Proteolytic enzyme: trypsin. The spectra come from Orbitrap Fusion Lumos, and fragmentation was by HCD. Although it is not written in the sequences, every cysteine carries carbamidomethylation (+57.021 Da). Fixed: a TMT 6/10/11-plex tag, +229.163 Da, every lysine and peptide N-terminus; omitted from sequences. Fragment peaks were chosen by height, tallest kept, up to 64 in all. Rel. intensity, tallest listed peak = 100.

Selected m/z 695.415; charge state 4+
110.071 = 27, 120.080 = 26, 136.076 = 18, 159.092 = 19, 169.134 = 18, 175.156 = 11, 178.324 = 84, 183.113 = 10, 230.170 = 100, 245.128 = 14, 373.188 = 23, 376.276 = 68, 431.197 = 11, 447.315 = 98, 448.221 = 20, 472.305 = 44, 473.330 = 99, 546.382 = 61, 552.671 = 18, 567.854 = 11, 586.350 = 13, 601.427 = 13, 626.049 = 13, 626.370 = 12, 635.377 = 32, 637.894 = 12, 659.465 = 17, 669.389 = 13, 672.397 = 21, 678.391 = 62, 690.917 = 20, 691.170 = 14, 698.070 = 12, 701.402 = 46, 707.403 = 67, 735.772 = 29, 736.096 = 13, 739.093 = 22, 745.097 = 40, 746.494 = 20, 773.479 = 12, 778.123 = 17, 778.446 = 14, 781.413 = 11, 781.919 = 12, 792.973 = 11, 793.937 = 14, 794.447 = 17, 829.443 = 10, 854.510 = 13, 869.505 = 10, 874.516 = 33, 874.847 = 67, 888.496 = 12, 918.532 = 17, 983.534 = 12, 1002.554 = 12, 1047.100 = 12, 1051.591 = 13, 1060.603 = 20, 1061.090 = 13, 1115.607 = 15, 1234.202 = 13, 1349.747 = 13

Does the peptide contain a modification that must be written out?
The answer is no.

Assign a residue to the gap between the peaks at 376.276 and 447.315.
With a residue mass of 71.037, alanine (A) matches the gap of 71.039.

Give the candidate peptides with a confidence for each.
AGKIDEKPETFESLVAK (99%)

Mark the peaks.
120.080 (imm. F), 230.170 (whole tag), 376.276 (y_1), 447.315 (y_2), 472.305 (b_5 2+), 546.382 (y_3), 552.671 (b_9 3+), 586.350 (b_10 3+), 635.377 (b_11 3+), 659.465 (y_4), 678.391 (b_12 3+), 690.917 (precursor-H2O 4+), 691.170 (precursor-NH3 4+), 707.403 (b_13 3+), 745.097 (b_14 3+), 746.494 (y_5), 778.123 (b_15 3+), 918.532 (y_12 2+), 1051.591 (b_13-H2O 2+), 1060.603 (b_13 2+), 1349.747 (y_10)

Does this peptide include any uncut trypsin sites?
1; cleavage was missed after K3.

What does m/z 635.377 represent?
The peak at m/z 635.377 is assigned to b_11 3+, which represents the first 11 residues (AGKIDEKPETF), charge 3+.